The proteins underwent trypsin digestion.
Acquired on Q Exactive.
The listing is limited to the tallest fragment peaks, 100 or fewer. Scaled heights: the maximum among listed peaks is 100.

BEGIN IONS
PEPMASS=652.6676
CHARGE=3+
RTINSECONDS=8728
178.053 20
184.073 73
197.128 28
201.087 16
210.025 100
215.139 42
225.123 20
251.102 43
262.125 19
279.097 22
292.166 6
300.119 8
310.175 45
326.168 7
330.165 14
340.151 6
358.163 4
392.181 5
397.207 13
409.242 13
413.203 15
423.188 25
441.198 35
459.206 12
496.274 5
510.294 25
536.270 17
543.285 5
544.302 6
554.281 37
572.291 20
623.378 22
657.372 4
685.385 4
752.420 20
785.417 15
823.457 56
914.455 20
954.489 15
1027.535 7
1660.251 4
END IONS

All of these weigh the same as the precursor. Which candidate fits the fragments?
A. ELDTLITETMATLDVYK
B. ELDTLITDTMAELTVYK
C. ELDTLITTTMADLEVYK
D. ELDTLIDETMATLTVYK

ELDTLITDTMAELTVYK, option B. Matched b and y ions stand at 6 for A, 11 for B, 6 for C and 9 for D.

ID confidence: secure, 99%
Fragment ions:
310.175 → y_2
409.242 → y_3
510.294 → y_4
623.378 → y_5
752.420 → y_6
823.457 → y_7
954.489 → y_8
358.163 → b_3
459.206 → b_4
572.291 → b_5
685.385 → b_6
292.166 → y_2-H2O
225.123 → b_2-H2O
340.151 → b_3-H2O
441.198 → b_4-H2O
554.281 → b_5-H2O
215.139 → a_2
330.165 → a_3
544.302 → a_5
201.087 → internal AE